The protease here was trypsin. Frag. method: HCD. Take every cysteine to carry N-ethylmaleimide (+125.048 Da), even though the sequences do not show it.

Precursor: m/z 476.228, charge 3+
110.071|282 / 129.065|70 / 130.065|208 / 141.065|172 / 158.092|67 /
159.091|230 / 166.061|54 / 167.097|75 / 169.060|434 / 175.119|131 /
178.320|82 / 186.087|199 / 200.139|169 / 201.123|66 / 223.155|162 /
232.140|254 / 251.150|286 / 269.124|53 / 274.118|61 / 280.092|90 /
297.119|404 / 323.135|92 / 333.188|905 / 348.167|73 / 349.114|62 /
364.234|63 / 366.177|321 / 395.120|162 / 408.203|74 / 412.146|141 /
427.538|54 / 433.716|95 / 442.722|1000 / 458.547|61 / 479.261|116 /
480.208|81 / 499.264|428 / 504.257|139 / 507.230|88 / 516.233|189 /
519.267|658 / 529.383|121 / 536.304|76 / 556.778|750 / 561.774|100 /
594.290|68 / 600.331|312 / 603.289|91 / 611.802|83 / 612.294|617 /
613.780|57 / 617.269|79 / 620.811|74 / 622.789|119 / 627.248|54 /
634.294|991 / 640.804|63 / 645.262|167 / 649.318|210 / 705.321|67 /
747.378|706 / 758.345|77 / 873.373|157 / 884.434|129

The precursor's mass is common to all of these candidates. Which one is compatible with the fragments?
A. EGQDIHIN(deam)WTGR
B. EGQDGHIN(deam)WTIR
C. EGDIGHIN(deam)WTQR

Answer: A

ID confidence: high, 99%
Explained peaks:
175.119  y1
232.140  y2
333.188  y3
167.097  y3^2+
519.267  y4
634.294  y5
747.378  y6
884.434  y7
442.722  y7^2+
499.264  y8^2+
556.778  y9^2+
620.811  y10^2+
649.318  y11^2+
158.092  y1-NH3
617.269  y5-NH3
433.716  y7-H2O^2+
611.802  y10-H2O^2+
612.294  y10-NH3^2+
640.804  y11-NH3^2+
169.060  b2-H2O
297.119  b3-H2O
412.146  b4-H2O
186.087  internal GQ
223.155  internal IH-CO
251.150  internal IH
364.234  internal IHI
366.177  internal DIH
479.261  internal DIHI
110.071  imm(H)
159.091  imm(W)